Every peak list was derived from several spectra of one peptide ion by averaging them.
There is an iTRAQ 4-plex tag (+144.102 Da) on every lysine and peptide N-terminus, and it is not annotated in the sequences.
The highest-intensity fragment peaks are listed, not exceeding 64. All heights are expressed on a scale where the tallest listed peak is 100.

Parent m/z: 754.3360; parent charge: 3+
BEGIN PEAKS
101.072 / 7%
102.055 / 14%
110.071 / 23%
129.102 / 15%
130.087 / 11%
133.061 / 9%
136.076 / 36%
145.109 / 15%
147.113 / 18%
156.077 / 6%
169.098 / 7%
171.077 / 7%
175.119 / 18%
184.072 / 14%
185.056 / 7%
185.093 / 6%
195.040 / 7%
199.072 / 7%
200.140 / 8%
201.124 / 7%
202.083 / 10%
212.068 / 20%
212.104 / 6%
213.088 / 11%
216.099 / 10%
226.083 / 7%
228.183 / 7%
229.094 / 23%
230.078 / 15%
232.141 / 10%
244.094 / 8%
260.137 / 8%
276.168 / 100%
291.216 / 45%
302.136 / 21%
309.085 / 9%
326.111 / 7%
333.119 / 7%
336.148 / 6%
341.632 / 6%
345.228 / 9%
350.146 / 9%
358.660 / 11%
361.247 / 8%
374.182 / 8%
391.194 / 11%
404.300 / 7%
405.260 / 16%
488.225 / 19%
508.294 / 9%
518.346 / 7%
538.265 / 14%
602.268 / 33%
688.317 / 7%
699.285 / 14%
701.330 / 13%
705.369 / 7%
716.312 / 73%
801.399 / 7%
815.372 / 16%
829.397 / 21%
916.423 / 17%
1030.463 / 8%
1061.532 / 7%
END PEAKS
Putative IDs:
1. DNNNNISSNNNTNYFDTR	99%
Modified residues: only the fixed ones
What each peak is: y1 (175.119), y2 (276.168), y3 (391.194), y4 (538.265), y5 (701.330), y6 (815.372), y8 (1030.463), b1 (260.137), b2 (374.182), b3 (488.225), b4 (602.268), b5 (716.312), b6 (829.397), b7 (916.423), b5-NH3 (699.285), a1 (232.141), a5 (688.317), a6 (801.399), internal-SN-H2O (184.072), internal-IS (201.124), internal-SN (202.083), internal-NT (216.099), internal-NN (229.094), Y immonium (136.076), intact tag (145.109)

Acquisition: The analysed material came from Plasmodium falciparum. These are HCD spectra.